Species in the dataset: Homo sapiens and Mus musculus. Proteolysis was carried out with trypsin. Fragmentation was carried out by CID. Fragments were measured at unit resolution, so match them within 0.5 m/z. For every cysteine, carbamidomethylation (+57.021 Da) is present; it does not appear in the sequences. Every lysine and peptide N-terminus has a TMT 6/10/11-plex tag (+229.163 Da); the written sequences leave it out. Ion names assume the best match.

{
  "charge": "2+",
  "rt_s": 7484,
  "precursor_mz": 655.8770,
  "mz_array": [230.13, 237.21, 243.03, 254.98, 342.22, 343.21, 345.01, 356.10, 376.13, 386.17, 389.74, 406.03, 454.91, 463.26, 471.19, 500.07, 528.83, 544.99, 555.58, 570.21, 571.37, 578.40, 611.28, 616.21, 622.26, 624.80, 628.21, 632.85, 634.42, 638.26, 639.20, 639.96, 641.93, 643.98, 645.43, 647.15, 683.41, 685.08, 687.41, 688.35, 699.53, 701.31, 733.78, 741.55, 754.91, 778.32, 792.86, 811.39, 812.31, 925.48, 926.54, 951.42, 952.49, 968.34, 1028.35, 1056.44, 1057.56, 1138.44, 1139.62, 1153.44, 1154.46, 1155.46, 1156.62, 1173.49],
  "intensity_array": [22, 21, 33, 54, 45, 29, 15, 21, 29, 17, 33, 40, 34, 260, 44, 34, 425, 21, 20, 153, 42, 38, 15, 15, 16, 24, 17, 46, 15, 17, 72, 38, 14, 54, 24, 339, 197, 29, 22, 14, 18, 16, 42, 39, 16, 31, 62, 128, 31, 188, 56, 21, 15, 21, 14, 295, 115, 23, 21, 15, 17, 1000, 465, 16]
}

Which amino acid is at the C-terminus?
Residue: histidine (H).

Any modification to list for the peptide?
No, none.

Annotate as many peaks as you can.
254.98  y2 +VH
500.07  y4 +NM
968.34  y8
471.19  b2 +IQ
570.21  b3 +V
683.41  b4 +L
811.39  b5 +Q
925.48  b6 +N
1056.44  b7 +M
1155.46  b8 +V
951.42  y8-17
1138.44  b8-17
647.15  precursor-18^2+
571.37  b3 13C
812.31  b5 13C
926.54  b6 13C
952.49  y8-17 13C
1057.56  b7 13C
1139.62  b8-17 13C
1156.62  b8 13C

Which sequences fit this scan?
IQVLQNMVH (confidence 99%)

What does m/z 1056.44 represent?
m/z 1056.44, ion b7, the first 7 residues (IQVLQNM), charge 1+.

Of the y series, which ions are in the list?
y2, y4 and y8.